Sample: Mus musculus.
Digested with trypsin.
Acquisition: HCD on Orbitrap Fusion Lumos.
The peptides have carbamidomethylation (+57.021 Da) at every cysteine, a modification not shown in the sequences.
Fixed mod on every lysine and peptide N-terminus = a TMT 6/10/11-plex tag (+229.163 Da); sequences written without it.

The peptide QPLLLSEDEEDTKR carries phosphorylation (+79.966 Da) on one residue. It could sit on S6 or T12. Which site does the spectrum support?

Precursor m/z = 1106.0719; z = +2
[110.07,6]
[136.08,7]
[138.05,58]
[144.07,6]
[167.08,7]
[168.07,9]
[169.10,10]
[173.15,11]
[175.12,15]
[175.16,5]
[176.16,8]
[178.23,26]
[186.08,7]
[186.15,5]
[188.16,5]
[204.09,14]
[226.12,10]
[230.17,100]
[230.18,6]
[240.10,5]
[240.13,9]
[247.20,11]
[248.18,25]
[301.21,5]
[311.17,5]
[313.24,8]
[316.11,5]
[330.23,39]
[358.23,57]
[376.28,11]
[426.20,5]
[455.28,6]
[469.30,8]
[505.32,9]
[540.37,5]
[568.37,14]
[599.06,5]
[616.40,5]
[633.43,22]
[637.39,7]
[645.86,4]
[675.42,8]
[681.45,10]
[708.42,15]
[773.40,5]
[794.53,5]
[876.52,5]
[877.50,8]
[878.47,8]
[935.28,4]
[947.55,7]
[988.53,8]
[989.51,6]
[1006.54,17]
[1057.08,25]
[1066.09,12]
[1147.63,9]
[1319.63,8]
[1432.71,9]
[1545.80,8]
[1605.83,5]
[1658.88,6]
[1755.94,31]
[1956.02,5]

Site = S6; peptide = QPLLLS[Phospho]EDEEDTKR. Placement on S6 fits y3 at 633.43, y5 at 877.50 and y6 at 1006.54; placement on T12 does not.

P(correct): 99%
Fragment annotation: 175.12 = y1 | 230.17 = cleaved tag | 330.23 = a1 | 358.23 = b1 | 455.28 = b2 | 540.37 = a3 | 568.37 = b3 | 616.40 = y3-NH3 | 633.43 = y3 | 681.45 = b4 | 773.40 = y11-H3PO4++ | 794.53 = b5 | 877.50 = y5 | 878.47 = y13-H3PO4++ | 988.53 = y6-H2O | 989.51 = y6-NH3 | 1006.54 = y6 | 1057.08 = p-H3PO4++ | 1319.63 = y9-H3PO4 | 1432.71 = y10-H3PO4 | 1545.80 = y11-H3PO4 | 1658.88 = y12-H3PO4 | 1755.94 = y13-H3PO4
Probable second peptide in the scan: APAPAAPAAAEPQAEAPAAAASSEQSVAVKE, charge 3, m/z 1106.25; its peaks: 469.30 = b3 | 505.32 = y2 | 637.39 = b5 | 675.42 = y4 | 708.42 = b6 | 876.52 = b8 | 947.55 = b9 | 1147.63 = b11